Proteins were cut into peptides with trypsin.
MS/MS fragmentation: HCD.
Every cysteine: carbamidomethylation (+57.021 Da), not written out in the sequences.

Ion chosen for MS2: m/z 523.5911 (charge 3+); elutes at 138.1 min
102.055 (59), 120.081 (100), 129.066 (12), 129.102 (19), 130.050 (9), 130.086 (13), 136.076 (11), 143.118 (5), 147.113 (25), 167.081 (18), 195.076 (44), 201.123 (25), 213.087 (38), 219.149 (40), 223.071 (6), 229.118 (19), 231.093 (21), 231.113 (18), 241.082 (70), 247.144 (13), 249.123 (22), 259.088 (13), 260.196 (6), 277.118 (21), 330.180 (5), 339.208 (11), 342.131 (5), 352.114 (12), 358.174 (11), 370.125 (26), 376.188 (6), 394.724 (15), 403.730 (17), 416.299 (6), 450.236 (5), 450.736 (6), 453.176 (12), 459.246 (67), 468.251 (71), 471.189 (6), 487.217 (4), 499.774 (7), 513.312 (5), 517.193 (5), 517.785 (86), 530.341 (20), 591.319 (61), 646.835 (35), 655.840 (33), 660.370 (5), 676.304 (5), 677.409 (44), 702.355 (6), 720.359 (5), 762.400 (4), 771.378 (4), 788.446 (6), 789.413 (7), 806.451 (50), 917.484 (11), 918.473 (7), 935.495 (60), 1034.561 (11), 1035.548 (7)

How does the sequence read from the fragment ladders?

Neutral mass 1567.751 Da (precursor m/z 523.5911, 3+).

The y series goes from the C-terminus, and its starting value is water plus a proton (19.018):
y1 147.113: +128.095 = K
y2 260.196: +113.083 = L/I
y3 416.299: +156.103 = R
y4 530.341: +114.042 = N
y5 677.409: +147.068 = F
y6 806.451: +129.042 = E
y7 935.495: +129.044 = E
y8 1034.561: +99.066 = V
Last y ion to MH+: 534.20 = a stretch of undetermined residues

These singly charged ions give only part of the sequence: [534.20 Da]VEEFNRLK. L is written for L/I.

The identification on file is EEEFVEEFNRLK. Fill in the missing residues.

- EEEF: calculated 534.196, observed 534.20
Whole peptide: calculated 1567.752 Da, measured 1567.751.

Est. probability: 0.99
Peaks accounted for: 147.113 [y1] | 260.196 [y2] | 416.299 [y3] | 530.341 [y4] | 677.409 [y5] | 339.208 [y5²⁺] | 806.451 [y6] | 403.730 [y6²⁺] | 935.495 [y7] | 468.251 [y7²⁺] | 1034.561 [y8] | 517.785 [y8²⁺] | 591.319 [y9²⁺] | 655.840 [y10²⁺] | 720.359 [y11²⁺] | 129.102 [y1-H2O] | 130.086 [y1-NH3] | 513.312 [y4-NH3] | 788.446 [y6-H2O] | 394.724 [y6-H2O²⁺] | 917.484 [y7-H2O] | 918.473 [y7-NH3] | 459.246 [y7-H2O²⁺] | 646.835 [y10-H2O²⁺] | 241.082 [b2-H2O] | 370.125 [b3-H2O] | 517.193 [b4-H2O] | 102.055 [a1] | 201.123 [internal VE-CO] | 219.149 [internal FV-CO] | 229.118 [internal VE] | 247.144 [internal FV] | 249.123 [internal EF-CO] | 277.118 [internal EF] | 358.174 [internal EFV-H2O] | 376.188 [internal EFV] | 120.081 [immonium F]